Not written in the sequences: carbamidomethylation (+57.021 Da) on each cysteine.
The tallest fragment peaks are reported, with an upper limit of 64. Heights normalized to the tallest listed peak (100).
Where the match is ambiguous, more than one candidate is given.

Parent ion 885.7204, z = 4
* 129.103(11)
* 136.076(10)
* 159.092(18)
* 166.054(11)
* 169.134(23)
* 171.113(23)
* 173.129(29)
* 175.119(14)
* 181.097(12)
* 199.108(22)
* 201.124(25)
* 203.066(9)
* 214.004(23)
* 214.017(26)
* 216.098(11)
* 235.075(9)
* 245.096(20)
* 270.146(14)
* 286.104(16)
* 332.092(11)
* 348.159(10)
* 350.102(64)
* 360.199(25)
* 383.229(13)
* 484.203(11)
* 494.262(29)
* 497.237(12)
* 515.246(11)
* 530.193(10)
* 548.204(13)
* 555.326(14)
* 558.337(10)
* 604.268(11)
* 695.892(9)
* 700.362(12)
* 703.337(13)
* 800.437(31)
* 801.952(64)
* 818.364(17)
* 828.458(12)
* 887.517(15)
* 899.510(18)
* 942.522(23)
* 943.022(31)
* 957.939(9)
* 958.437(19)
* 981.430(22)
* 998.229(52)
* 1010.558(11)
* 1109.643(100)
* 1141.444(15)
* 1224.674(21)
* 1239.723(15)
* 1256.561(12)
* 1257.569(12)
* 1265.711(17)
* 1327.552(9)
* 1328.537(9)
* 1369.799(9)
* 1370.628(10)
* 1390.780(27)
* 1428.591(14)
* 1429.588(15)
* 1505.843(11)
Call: SDM(+15.99)PTPGTSATPGLRPGLGKPPAIDPLVNQAAAGLR
P(correct): 0.90
Modified residues: oxidation on M3 | Mass error: -1.2 ppm | Share of listed intensity explained: 53% | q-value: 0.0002 | Species: Homo sapiens | Precursor neutral mass: 3538.852 Da | Residues whose order the peaks leave open: S1-D2, P4-T5, P6-T11, P12-K20, P22-I24, P26-L27, N29-Q30, A31-L35
Peaks accounted for:
m/z 171.113: internal GL
m/z 175.119: y1
m/z 181.097: internal PT-18
m/z 199.108: internal PT
m/z 203.066: b2
m/z 245.096: internal M(+15.99)P
m/z 270.146: internal ATP
m/z 286.104: b3-64
m/z 332.092: b3-18
m/z 350.102: b3
m/z 484.203: b5-64
m/z 494.262: internal PPAID
m/z 515.246: internal PGTSAT
m/z 530.193: b5-18
m/z 548.204: b5
m/z 555.326: y11^2
m/z 558.337: y6
m/z 695.892: y14-18^2
m/z 800.437: y8
m/z 801.952: y16^2
m/z 899.510: y9
m/z 998.229: y31^3
m/z 1109.643: y11
m/z 1224.674: y12
m/z 1239.723: y25^2
m/z 1390.780: y14-18
m/z 1505.843: y15

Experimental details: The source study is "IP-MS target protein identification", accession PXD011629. Antibody cross-linked to CNBr-activated Sepharose 4B, pull-down from membrane or nuclear extracts; target band excised from Coomassie-stained SDS-PAGE, in-gel digested; LC-MS/MS on Q Exactive or LTQ Orbitrap Velos. Conditions of this sample: material: SDS-PAGE gel band of immunoprecipitate; treatment: immunoprecipitation with monoclonal antibody; extract: antibody pull-down, in-gel digest. Peptides were generated by digestion with trypsin. Peptides were fragmented with HCD.